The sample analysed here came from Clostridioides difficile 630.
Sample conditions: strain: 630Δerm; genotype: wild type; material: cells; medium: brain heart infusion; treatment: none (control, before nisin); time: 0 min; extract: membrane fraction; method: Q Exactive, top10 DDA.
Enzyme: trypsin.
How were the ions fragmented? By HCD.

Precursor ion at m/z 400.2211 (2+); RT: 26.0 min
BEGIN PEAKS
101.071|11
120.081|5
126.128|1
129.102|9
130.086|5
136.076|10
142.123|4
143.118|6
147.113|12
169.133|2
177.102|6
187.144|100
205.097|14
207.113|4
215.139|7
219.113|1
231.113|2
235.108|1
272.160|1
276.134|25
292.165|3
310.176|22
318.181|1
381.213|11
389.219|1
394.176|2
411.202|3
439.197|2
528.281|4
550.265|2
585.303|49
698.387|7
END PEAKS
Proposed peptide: TLGFAYK (99%)
Precursor error: +0.1 ppm | Matched intensity: 90% | Backbone bonds with an ion: 6 of 6 | Neutral mass: 798.428 Da | Stretches of unproven order: none
Peak annotations: immonium F at 120.081, y1-H2O at 129.102, y1-NH3 at 130.086, immonium Y at 136.076, y1 at 147.113, int(GF-CO) at 177.102, a2 at 187.144, int(GF) at 205.097, int(AY-CO) at 207.113, b2 at 215.139, int(FA) at 219.113, int(AY) at 235.108, b3 at 272.160, int(GFA) at 276.134, y2-H2O at 292.165, y2 at 310.176, int(LGF) at 318.181, y3 at 381.213, int(LGFA) at 389.219, int(GFAY) at 439.197, y4 at 528.281, y5 at 585.303, y6 at 698.387